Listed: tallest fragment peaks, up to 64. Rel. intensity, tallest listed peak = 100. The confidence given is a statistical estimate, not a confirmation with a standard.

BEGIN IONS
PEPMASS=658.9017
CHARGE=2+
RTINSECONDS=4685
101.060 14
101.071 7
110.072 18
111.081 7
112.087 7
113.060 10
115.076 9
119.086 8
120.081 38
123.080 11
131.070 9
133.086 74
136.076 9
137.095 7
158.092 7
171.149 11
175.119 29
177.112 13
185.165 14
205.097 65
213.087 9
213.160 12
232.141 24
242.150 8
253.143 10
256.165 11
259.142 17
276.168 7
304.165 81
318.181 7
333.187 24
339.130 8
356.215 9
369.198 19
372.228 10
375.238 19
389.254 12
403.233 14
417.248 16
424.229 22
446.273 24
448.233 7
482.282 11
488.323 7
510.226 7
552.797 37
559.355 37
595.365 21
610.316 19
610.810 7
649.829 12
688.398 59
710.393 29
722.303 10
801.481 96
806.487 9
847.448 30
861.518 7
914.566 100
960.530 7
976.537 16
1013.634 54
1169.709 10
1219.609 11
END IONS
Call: FGVVLLELLTGR - about even, 55% / FGVVLLEILTGR - less likely, 10% / FGVVLLELITGR - less likely, 10% / FGVVLLEIITGR - less likely, 10%
These differ only by I and L, which have the same mass.
Neutral mass: 1315.789 Da
Labelled peaks, assuming the first:
* 914.566 = y_8
* 801.481 = y_7
* 304.165 = b_3
* 205.097 = b_2
* 688.398 = y_6
* 1013.634 = y_9
* 120.081 = imm. F
* 559.355 = y_5
* 175.119 = y_1
* 232.141 = y_2
* 333.187 = y_3
* 446.273 = y_4
* 375.238 = a_4
* 185.165 = VL-CO internal
* 403.233 = b_4
* 213.160 = VL internal
* 256.165 = GVV internal
* 356.215 = LLE internal
* 276.168 = a_3
* 112.087 = imm. R-NH3
* 158.092 = y_1-NH3

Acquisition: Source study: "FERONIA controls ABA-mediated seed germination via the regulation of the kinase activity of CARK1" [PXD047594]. The sample under study is from Arabidopsis thaliana. Sample details: material: immunoprecipitated protein; extract: immunoprecipitation, tryptic digest. The protease used was trypsin. The instrument in this experiment was Q Exactive HF; ions were fragmented by HCD.